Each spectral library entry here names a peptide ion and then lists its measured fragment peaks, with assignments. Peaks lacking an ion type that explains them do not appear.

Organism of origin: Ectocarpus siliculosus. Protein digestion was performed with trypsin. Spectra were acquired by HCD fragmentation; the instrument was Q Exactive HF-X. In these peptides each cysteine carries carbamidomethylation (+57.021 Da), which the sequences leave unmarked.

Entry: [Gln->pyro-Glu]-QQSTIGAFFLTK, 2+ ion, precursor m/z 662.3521
101.071 6 imm. Q
120.081 81 imm. F
129.066 12 internal GA
129.102 27 y1-H2O
130.087 10 y1-NH3
143.118 8 internal IG-CO
147.113 24 y1
161.093 12 internal ST-CO
171.077 13 internal ST-H2O
171.114 7 internal IG
187.145 10 internal TI-CO
189.088 5 internal ST
197.129 7 internal TI-H2O
212.104 14 a2
215.141 8 internal TI
223.072 4 b2-NH3
230.150 7 y2-H2O
233.166 7 internal FL-CO
240.098 58 b2
248.161 30 y2
261.160 7 internal FL
267.151 10 internal FF-CO
276.134 19 internal GAF
295.145 8 internal FF
309.119 12 b3-H2O
327.129 11 b3
361.245 22 y3
410.167 69 b4-H2O
423.204 17 internal GAFF
428.178 12 b4
508.311 20 y4
523.250 13 b5-H2O
598.285 8 b6
655.381 17 y5
669.314 5 b7
726.415 9 y6
765.434 4 y7-H2O
783.440 100 y7
896.529 21 y8
997.570 4 y9
1084.604 6 y10
Conf.: almost certain, 99%

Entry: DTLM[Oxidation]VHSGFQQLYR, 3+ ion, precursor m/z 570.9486
120.081 62 imm. F
136.076 30 imm. Y
175.119 50 y1
189.087 100 a2
199.071 19 b2-H2O
217.082 50 b2
312.155 21 b3-H2O
321.153 8 y2-NH3
338.182 35 y2
360.194 8 internal LM[Oxidation]V
384.169 8 internal M[Oxidation]VH
451.265 36 y3
497.253 8 internal LM[Oxidation]VH
559.277 20 y9-H2O(2+)
562.300 13 y4-NH3
568.286 44 y9(2+)
579.325 51 y4
609.310 10 y10-NH3(2+)
617.815 13 y10(2+)
659.339 16 y11-CH4SO(2+)
682.828 11 y11-NH3(2+)
690.355 14 y5-NH3
691.340 38 y11(2+)
707.380 34 y5
715.881 26 y12-CH4SO(2+)
739.364 10 y12-NH3(2+)
747.880 37 y12(2+)
854.451 8 y6
911.472 29 y7
981.478 9 y8-NH3
998.504 59 y8
1135.561 21 y9
1234.635 9 y10
Conf.: almost certain, 99%

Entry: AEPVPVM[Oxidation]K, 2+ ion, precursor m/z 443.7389
70.066 24 imm. P
72.081 21 imm. V
84.045 4 imm. E-H2O
84.081 6 imm. K-NH3
102.055 21 imm. E
129.102 12 y1-H2O
130.087 4 y1-NH3
147.113 10 y1
173.092 77 a2
201.087 37 b2
230.150 4 y2-CH4SO
245.639 6 y4(2+)
276.137 2 y2-H2O
294.148 16 y2
298.143 2 b3
311.700 3 y6-CH4SO(2+)
343.699 33 y6(2+)
393.212 2 y3
426.271 34 y4-CH4SO
472.258 2 y4-H2O
490.270 100 y4
540.285 2 internal PVPVM[Oxidation]
589.334 5 y5
622.396 9 y6-CH4SO
686.388 16 y6
Conf.: almost certain, 99%

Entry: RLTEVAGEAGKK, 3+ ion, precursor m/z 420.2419
102.055 23 imm. E
129.102 85 y1-H2O
130.087 30 y1-NH3
147.113 60 y1
186.124 18 b3(2+)
257.653 8 y5-H2O(2+)
258.109 6 internal AGE
275.208 6 y2
295.170 12 y6(2+)
330.687 10 y7(2+)
332.230 11 y3
353.229 6 b3-H2O
371.241 7 b3
403.267 23 y4
472.289 8 a4
500.283 100 b4
532.306 8 y5
571.357 12 a5
589.331 53 y6
599.352 53 b5
660.368 34 y7
Conf.: almost certain, 99%